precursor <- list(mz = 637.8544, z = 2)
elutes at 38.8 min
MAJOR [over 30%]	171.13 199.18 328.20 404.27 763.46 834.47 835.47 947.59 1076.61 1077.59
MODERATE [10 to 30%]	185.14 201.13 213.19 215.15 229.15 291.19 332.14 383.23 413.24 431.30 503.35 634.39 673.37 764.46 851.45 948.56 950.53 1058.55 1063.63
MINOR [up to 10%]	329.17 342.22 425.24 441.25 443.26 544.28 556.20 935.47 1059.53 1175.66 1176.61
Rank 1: VVEIAEMVLSGK (very strong)
Formula: C56H99N13O18S; Explained intensity: 76%; Bond coverage: 9 of 11; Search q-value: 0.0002
Matched peaks:
- y3 +SGK, 291.19
- y4 +L, 404.27
- y5 +V, 503.35
- y6 +M, 634.39
- y7 +E, 763.46
- y8 +A, 834.47
- y9 +I, 947.59
- y10 +E, 1076.61
- y11 +V, 1175.66
- b2 +VV, 199.18
- b3 +E, 328.20
- b4 +I, 441.25
- y10-H2O, 1058.55
- a2, 171.13
- a4, 413.24
- y7 iso1, 764.46
- y8 iso1, 835.47
- y9 iso1, 948.56
- y10 iso1, 1077.59

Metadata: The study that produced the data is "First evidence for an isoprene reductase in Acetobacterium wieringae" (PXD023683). Cleaved with trypsin. Acquisition details: instrument Orbitrap Fusion Lumos, fragmentation HCD. MS2 resolution: low (0.5 m/z tolerance).